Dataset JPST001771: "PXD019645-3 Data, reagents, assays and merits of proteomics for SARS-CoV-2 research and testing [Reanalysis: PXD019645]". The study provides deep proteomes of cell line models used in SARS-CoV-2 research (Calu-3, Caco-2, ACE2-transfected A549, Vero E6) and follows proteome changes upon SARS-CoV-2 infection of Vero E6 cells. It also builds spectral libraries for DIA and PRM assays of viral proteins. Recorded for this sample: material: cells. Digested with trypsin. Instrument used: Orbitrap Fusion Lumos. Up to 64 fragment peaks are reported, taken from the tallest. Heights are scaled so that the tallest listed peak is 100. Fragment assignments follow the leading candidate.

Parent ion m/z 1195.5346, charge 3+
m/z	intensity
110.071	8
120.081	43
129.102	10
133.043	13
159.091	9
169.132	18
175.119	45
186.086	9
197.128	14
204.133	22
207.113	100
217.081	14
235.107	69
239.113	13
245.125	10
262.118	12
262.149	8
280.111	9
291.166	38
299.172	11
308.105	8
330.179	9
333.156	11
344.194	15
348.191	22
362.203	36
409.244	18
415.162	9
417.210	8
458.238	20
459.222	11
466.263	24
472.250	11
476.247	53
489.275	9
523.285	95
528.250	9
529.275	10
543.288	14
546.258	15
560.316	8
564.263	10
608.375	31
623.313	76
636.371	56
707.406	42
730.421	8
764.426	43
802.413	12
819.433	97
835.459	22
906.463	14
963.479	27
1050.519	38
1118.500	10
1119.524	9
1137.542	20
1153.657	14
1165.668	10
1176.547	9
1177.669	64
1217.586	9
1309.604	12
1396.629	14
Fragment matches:
imm(H) 110.071
imm(F) 120.081
y1-H2O 129.102
imm(C(cam)) 133.043
imm(W) 159.091
int. PV-CO 169.132
int. NA 186.086
int. PV 197.128
y2 204.133
a2 207.113
int. SE 217.081
b2 235.107
int. TH 239.113
int. FN 262.118
int. C(cam)F-CO 280.111
y3 291.166
int. C(cam)F 308.105
b3-H2O 330.179
int. FNA 333.156
y4-H2O 344.194
b3 348.191
y4 362.203
b4-H2O 417.210
y5-H2O 458.238
y5-NH3 459.222
y5 476.247
int. PVFNA 529.275
b5-H2O 546.258
b5 564.263
y6 623.313
y8-NH3 802.413
y8 819.433
y9 906.463
y10 963.479
y11 1050.519
y12-H2O 1119.524
y12 1137.542
y13-H2O 1176.547
y14 1309.604
y15 1396.629
Peptide call: SFLSEVWNTHTLSYDTC(cam)FSDGSSGSPVFNASGK (90%)
Modifications: carbamidomethylation on C17 | Calculated mass: 3583.5838 Da | Intensity explained: 62% | Bonds covered: 15 of 32 | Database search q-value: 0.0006